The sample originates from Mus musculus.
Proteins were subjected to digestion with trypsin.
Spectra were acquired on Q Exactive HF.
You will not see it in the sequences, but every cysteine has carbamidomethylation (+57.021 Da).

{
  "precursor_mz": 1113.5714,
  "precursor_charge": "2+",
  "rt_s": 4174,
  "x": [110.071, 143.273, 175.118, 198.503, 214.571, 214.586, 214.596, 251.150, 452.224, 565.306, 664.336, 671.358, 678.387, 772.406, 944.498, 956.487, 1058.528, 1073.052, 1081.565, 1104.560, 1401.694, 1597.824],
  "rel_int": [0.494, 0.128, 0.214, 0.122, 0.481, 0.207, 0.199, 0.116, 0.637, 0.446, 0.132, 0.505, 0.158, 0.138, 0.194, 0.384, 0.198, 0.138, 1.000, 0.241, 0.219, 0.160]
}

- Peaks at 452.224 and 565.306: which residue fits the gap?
  Here the gap is 113.082, a match for leucine or isoleucine (L/I) with its residue mass of 113.084.

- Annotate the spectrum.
  1081.565: p-CH4SO²⁺
452.224: b4
671.358: y5
110.071: immonium H
565.306: b5
956.487: y16²⁺
1104.560: p-H2O²⁺
1401.694: y12
175.118: y1
1058.528: y9
944.498: y8
1597.824: y14-CH4SO
678.387: b6
772.406: y6
251.150: int LH

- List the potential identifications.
  NSLHLLM[+15.9949]ETLNATTPHYVR
ID confidence: 99%

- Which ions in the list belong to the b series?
  b4, b5 and b6.

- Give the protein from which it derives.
  Unconventional myosin-Va (Myo5a, Q99104), residues 641 to 659.

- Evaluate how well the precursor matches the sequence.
  m/z calculated: 1113.5704. Resulting error: +0.9 ppm.

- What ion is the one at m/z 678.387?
  At m/z 678.387 the ion is b6, which denotes the first 6 residues (NSLHLL), charge 1+.